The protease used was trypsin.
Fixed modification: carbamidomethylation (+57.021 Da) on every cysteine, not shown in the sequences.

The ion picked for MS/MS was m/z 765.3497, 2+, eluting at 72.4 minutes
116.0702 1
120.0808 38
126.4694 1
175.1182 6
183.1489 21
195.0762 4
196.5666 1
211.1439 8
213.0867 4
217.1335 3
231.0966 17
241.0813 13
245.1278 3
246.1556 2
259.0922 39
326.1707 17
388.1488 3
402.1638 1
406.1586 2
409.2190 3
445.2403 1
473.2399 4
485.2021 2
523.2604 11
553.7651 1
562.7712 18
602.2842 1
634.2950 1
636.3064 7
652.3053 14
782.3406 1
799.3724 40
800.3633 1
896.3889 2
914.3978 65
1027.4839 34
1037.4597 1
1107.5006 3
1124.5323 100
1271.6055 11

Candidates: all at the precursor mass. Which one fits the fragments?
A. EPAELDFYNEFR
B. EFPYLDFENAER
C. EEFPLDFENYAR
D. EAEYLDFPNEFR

Best fit: C
How many b and y ions does each candidate match? 2 for A, 1 for B, 14 for C and 1 for D.

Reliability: 99%
Peak identities: 120.08 is imm(F) | 175.12 is y1 | 183.15 is int(PL-CO) | 211.14 is int(PL) | 217.13 is int(FP-CO) | 231.10 is a2 | 241.08 is b2-H2O | 245.13 is int(FP) | 246.16 is y2 | 259.09 is b2 | 326.17 is int(PLD) | 388.15 is b3-H2O | 406.16 is b3 | 409.22 is y3 | 473.24 is int(FPLD) | 485.20 is b4-H2O | 523.26 is y4 | 553.77 is y9-H2O++ | 562.77 is y9++ | 602.28 is int(PLDFE) | 634.30 is y5-H2O | 636.31 is y10++ | 652.31 is y5 | 782.34 is y6-NH3 | 799.37 is y6 | 896.39 is y7-H2O | 914.40 is y7 | 1027.48 is y8 | 1107.50 is y9-NH3 | 1124.53 is y9 | 1271.61 is y10